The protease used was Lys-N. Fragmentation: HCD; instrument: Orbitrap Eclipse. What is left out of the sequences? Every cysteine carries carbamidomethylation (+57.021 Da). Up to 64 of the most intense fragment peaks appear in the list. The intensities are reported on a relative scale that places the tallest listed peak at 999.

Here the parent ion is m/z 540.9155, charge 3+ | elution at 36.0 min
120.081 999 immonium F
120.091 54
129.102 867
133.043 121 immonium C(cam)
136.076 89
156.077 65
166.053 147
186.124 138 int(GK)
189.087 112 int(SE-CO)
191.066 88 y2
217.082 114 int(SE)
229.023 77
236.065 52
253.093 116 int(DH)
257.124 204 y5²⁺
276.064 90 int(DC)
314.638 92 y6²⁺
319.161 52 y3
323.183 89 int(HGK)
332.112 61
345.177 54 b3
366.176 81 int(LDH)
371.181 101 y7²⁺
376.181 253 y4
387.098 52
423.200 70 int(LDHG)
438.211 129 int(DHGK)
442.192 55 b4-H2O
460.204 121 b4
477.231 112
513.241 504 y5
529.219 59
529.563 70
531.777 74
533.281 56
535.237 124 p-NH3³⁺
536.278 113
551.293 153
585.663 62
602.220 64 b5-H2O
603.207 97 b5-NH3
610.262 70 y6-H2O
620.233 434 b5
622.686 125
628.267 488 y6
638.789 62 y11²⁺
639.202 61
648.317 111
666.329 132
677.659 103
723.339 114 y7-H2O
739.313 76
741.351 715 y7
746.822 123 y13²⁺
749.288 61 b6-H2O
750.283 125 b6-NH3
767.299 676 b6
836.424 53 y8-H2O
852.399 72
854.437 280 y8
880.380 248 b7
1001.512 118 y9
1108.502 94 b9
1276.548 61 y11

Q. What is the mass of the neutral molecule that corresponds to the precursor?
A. Taking the proton mass 1.00728 off the m/z and then multiplying by 3 gives 1619.725 Da.

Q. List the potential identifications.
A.
1. KSEDCFILDHGKDG, very strong, 99%

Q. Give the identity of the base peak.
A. The annotation at m/z 120.081 is immonium F, which stands for the immonium ion of phenylalanine.

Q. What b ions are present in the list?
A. b3, b4, b5, b6, b7 and b9.